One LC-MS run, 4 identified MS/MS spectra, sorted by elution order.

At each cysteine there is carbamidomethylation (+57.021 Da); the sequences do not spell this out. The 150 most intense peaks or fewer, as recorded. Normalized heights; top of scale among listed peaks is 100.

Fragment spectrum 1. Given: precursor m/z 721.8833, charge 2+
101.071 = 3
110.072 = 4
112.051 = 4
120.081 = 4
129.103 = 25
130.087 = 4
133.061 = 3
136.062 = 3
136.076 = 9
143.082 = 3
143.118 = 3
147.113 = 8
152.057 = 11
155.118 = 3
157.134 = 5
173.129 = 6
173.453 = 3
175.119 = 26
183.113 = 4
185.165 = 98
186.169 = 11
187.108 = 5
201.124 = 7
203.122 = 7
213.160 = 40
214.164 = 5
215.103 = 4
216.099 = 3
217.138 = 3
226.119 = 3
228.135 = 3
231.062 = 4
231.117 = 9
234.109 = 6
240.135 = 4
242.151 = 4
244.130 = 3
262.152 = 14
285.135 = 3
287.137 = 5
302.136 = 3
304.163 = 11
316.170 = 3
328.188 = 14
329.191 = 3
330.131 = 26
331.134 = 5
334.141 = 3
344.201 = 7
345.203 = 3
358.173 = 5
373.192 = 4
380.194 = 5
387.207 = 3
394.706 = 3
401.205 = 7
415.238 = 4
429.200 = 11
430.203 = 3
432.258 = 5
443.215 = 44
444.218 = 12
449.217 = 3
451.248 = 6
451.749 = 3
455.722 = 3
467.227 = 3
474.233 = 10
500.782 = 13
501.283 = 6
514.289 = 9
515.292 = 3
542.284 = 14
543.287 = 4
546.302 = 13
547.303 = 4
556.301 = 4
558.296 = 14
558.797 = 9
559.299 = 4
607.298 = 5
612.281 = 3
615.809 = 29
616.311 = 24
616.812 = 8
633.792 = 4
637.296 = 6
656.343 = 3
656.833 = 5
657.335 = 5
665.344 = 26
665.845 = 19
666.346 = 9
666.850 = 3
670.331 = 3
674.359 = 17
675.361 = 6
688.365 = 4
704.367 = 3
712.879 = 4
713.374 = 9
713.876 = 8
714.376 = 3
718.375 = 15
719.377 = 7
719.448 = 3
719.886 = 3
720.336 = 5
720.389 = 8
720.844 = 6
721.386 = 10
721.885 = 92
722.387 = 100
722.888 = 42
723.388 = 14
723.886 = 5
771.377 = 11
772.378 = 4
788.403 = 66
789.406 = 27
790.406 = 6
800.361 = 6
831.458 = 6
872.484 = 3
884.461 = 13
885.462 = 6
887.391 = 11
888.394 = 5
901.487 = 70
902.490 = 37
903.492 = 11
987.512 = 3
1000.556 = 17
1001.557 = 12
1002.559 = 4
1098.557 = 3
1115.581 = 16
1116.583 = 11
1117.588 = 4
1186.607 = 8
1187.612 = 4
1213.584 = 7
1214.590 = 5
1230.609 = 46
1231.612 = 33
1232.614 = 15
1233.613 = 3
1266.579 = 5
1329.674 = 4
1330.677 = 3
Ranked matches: {"IVDDVLNQNKER": "almost certain, 99%"}
Elemental formula: C60H103N19O22
Interpreted peaks: 101.071 = imm. Q, 175.119 = y1+, 185.165 = a2+, 186.169 = a2+ isotope, 187.108 = VD-CO internal, 213.160 = b2+, 214.164 = b2+ isotope, 215.103 = VD internal, 228.135 = LN internal, 231.062 = DD internal, 287.137 = y2-NH3+, 304.163 = y2+, 328.188 = b3+, 329.191 = b3+ isotope, 330.131 = VDD internal, 331.134 = VDD internal isotope, 394.706 = y6++, 429.200 = VDDV internal, 430.203 = VDDV internal isotope, 432.258 = y3+, 443.215 = b4+, 444.218 = b4+ isotope, 451.248 = y7++, 451.749 = y7++ isotope, 500.782 = y8++, 501.283 = y8++ isotope, 514.289 = a5+, 515.292 = a5+ isotope, 542.284 = b5+, 543.287 = b5+ isotope, 546.302 = y4+, 547.303 = y4+ isotope, 558.296 = y9++, 558.797 = y9++ isotope, 559.299 = y9++ 2nd isotope, 607.298 = y10-NH3++, 615.809 = y10++, 616.311 = y10++ isotope, 616.812 = y10++ 2nd isotope, 656.833 = y11-NH3++, 657.335 = y5-NH3+, 665.344 = y11++, 665.845 = y11++ isotope, 666.346 = y11++ 2nd isotope, 666.850 = y11++ 3rd isotope, 674.359 = y5+, 675.361 = y5+ isotope, 712.879 = precursor-H2O++, 713.374 = precursor-NH3++, 713.876 = precursor-NH3++ isotope, 714.376 = precursor-NH3++ 2nd isotope, 721.885 = precursor++, 722.387 = precursor++ isotope, 722.888 = precursor++ 2nd isotope, 723.388 = precursor++ 3rd isotope, 771.377 = y6-NH3+, 772.378 = y6-NH3+ isotope, 788.403 = y6+, 789.406 = y6+ isotope, 790.406 = y6+ 2nd isotope, 884.461 = y7-NH3+, 885.462 = y7-NH3+ isotope, 901.487 = y7+, 902.490 = y7+ isotope, 903.492 = y7+ 2nd isotope, 1000.556 = y8+, 1001.557 = y8+ isotope, 1002.559 = y8+ 2nd isotope, 1098.557 = y9-NH3+, 1115.581 = y9+, 1116.583 = y9+ isotope, 1117.588 = y9+ 2nd isotope, 1213.584 = y10-NH3+, 1214.590 = y10-NH3+ isotope, 1230.609 = y10+, 1231.612 = y10+ isotope, 1232.614 = y10+ 2nd isotope, 1233.613 = y10+ 3rd isotope, 1329.674 = y11+, 1330.677 = y11+ isotope

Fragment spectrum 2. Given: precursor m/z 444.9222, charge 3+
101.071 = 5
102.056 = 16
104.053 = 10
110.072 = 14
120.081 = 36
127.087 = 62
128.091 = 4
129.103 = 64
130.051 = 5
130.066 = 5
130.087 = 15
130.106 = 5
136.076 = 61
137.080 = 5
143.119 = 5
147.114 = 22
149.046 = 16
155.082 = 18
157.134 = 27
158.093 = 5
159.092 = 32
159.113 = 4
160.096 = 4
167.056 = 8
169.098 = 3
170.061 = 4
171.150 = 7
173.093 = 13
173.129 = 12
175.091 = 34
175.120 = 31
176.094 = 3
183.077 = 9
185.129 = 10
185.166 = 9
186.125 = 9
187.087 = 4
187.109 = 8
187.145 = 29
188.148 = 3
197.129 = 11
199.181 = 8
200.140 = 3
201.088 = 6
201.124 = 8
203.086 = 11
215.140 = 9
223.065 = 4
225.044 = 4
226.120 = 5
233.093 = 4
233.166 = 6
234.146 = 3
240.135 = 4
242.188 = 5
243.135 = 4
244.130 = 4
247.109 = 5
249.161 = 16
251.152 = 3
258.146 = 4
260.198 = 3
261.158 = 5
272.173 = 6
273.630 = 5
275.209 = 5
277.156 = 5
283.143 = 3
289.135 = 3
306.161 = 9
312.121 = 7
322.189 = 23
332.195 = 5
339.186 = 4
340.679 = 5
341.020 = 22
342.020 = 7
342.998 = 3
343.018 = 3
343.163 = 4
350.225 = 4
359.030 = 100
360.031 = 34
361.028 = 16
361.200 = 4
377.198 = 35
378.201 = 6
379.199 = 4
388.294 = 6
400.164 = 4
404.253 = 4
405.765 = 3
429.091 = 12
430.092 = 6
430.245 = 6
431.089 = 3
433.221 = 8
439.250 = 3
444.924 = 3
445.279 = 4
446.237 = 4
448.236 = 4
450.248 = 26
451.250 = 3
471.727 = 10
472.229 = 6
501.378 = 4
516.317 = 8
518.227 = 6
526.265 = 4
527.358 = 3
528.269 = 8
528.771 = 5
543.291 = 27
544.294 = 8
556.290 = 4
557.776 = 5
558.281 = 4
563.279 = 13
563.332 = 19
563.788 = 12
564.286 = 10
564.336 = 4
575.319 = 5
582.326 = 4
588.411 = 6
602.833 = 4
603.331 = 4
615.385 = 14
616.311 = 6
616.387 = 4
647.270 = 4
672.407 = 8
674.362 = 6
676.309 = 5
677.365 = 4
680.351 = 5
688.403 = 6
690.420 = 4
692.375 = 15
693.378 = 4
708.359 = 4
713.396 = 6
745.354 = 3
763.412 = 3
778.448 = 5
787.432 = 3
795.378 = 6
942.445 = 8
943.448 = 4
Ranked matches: {"KGPFADESLLKK": "highly likely, 90%"}
Elemental formula: C61H101N15O18
Interpreted peaks: 102.056 = imm. E, 120.081 = imm. F, 129.103 = y1-H2O+, 130.087 = y1-NH3+, 147.114 = y1+, 169.098 = b2-NH3+, 186.125 = b2+, 275.209 = y2+, 350.225 = y6-H2O++, 388.294 = y3+, 430.245 = b4+, 439.250 = precursor-NH3+++, 444.924 = precursor+++, 501.378 = y4+, 588.411 = y5+, 602.833 = y11++, 603.331 = y11++ isotope, 616.311 = b6+, 745.354 = b7+

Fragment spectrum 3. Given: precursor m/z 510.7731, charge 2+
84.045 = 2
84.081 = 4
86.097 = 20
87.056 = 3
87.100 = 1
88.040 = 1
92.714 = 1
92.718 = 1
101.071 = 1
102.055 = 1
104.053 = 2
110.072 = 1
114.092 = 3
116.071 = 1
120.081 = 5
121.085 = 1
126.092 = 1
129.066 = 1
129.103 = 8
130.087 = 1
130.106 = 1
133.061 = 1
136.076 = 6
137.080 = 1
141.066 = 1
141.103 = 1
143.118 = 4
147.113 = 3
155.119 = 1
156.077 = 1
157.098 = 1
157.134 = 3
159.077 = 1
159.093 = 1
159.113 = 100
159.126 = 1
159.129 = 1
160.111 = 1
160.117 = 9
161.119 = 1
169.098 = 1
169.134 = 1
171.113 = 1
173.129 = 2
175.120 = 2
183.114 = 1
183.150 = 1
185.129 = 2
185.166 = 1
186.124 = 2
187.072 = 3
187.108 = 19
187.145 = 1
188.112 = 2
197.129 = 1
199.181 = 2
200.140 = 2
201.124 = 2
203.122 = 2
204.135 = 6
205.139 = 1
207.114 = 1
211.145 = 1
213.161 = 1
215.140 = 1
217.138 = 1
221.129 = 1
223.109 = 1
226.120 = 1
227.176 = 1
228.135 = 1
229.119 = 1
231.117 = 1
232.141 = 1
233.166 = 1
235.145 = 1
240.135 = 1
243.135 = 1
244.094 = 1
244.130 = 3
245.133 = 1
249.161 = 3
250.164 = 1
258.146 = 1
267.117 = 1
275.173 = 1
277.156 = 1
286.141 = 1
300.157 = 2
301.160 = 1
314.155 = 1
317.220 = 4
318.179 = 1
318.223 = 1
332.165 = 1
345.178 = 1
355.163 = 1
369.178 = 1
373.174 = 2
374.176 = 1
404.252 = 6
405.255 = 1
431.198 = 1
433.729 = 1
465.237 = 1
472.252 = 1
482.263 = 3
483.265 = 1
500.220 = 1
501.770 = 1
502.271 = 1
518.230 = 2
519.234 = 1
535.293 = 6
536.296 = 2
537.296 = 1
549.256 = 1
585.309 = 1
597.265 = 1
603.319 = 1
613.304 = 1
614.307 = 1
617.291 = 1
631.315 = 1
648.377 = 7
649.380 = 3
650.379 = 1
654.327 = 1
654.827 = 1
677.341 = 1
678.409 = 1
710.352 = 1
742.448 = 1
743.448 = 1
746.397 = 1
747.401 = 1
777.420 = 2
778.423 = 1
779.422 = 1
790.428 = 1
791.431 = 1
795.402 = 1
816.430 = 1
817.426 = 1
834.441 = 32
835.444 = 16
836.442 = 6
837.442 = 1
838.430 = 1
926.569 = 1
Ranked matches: {"SVGEIMSIGK": "almost certain, 99%"}
Elemental formula: C43H77N11O15S
Interpreted peaks: 84.045 = imm. E-H2O, 84.081 = imm. K-NH3, 86.097 = imm. L/I, 87.100 = imm. L/I isotope, 102.055 = imm. E, 104.053 = imm. M, 129.103 = y1-H2O+, 130.087 = y1-NH3+, 130.106 = y1-H2O+ isotope, 143.118 = IG-CO internal, 147.113 = y1+, 157.098 = VG internal, 159.077 = GE-CO internal, 159.113 = a2+, 169.098 = b2-H2O+, 171.113 = IG internal, 173.129 = SI-CO internal, 183.114 = SI-H2O internal, 186.124 = y2-H2O+, 187.072 = GE internal, 187.108 = b2+, 188.112 = b2+ isotope, 201.124 = SI internal, 204.135 = y2+, 205.139 = y2+ isotope, 215.140 = EI-CO internal, 217.138 = IM-CO internal, 226.120 = b3-H2O+, 240.135 = SIG-H2O internal, 243.135 = EI internal, 244.130 = b3+, 245.133 = IM internal, 258.146 = SIG internal, 286.141 = VGE internal, 300.157 = GEI internal, 301.160 = GEI internal isotope, 314.155 = IMS-H2O internal, 317.220 = y3+, 318.223 = y3+ isotope, 332.165 = IMS internal, 345.178 = a4+, 355.163 = b4-H2O+, 373.174 = b4+, 374.176 = EIM internal, 404.252 = y4+, 405.255 = y4+ isotope, 431.198 = GEIM internal, 501.770 = precursor-H2O++, 502.271 = precursor-H2O++ isotope, 535.293 = y5+, 536.296 = y5+ isotope, 537.296 = y5+ 2nd isotope, 648.377 = y6+, 649.380 = y6+ isotope, 650.379 = y6+ 2nd isotope, 777.420 = y7+, 778.423 = y7+ isotope, 779.422 = y7+ 2nd isotope, 816.430 = y8-H2O+, 834.441 = y8+, 835.444 = y8+ isotope, 836.442 = y8+ 2nd isotope, 837.442 = y8+ 3rd isotope

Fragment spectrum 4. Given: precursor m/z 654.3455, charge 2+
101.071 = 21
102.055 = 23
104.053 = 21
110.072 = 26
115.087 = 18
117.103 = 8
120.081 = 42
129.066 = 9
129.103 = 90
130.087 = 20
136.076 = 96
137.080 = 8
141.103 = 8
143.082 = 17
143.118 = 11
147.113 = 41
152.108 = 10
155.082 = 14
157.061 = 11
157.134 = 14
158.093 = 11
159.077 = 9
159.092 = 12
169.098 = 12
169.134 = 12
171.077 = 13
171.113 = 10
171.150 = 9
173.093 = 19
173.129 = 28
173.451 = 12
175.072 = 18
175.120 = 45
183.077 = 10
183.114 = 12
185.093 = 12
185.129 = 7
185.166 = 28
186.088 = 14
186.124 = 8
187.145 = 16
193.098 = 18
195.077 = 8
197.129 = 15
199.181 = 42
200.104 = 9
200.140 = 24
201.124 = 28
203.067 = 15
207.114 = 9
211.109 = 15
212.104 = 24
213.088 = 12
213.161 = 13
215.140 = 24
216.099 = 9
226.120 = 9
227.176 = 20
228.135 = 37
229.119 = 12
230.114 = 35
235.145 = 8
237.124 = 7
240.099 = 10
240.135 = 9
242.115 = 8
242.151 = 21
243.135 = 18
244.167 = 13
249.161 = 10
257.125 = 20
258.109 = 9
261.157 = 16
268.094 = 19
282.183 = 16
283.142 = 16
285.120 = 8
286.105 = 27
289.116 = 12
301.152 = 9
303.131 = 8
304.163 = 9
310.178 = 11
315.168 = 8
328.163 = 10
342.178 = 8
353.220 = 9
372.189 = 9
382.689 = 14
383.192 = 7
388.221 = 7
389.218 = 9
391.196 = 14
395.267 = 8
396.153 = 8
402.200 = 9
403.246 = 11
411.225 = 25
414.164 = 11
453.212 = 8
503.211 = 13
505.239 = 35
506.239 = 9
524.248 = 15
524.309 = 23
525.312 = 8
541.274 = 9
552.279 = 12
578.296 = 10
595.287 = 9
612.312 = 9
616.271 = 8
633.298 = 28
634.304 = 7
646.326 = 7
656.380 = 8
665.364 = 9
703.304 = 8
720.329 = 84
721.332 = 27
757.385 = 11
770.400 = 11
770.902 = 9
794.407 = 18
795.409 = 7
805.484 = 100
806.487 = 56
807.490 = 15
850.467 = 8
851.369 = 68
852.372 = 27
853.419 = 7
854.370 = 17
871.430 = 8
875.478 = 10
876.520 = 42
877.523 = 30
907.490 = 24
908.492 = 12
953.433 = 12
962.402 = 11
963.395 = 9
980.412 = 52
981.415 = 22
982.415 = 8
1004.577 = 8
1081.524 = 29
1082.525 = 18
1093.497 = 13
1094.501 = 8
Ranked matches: {"DSTQAPAILTYK": "almost certain, 99%"}
Elemental formula: C58H94N14O20
Interpreted peaks: 101.071 = imm. Q, 129.103 = y1-H2O+, 130.087 = y1-NH3+, 136.076 = imm. Y, 137.080 = imm. Y isotope, 147.113 = y1+, 175.072 = a2+, 203.067 = b2+, 240.135 = APA internal, 282.183 = PAI internal, 283.142 = TQA-H2O internal, 286.105 = b3-H2O+, 301.152 = TQA internal, 310.178 = y2+, 353.220 = APAI internal, 395.267 = PAIL internal, 403.246 = y7++, 411.225 = y3+, 414.164 = b4-H2O+, 503.211 = b5+, 524.309 = y4+, 525.312 = y4+ isotope, 805.484 = y7+, 806.487 = y7+ isotope, 807.490 = y7+ 2nd isotope, 876.520 = y8+, 877.523 = y8+ isotope, 1004.577 = y9+
Probably mixed in: AANAGGVATSALEMSQNSER, 3+, precursor 655.31. Ions: 143.082 = b2+, 175.120 = y1+, 257.125 = b3+, 304.163 = y2+, 328.163 = b4+, 391.196 = y3+, 505.239 = y4+, 541.274 = b7+, 612.312 = b8+, 633.298 = y5+, 720.329 = y6+, 851.369 = y7+, 871.430 = b11+, 980.412 = y8+, 1093.497 = y9+

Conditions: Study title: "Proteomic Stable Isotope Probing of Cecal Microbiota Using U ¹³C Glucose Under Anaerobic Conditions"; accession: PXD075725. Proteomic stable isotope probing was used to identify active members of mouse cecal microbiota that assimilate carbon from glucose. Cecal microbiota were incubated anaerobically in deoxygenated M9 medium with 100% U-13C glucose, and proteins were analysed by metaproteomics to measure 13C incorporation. Proteins extracted from anaerobic cultures, FASP trypsin digestion (30 kDa filters), desalted; 1 µg peptides on XSelect CSH C18 nanoLC, 90 min gradient, Orbitrap Fusion DDA, HCD MS2 at 30,000 resolution, 5 m/z isolation window. Recorded for this sample: organism: mouse cecal microbiota; treatment: 100% U-13C glucose labelling; medium: deoxygenated M9 medium with 0.3 g/L sodium thioglycolate; setting: anaerobic incubation. Digestion of the proteins employed trypsin. Precursors were fragmented using HCD; instrument: Orbitrap Fusion Lumos.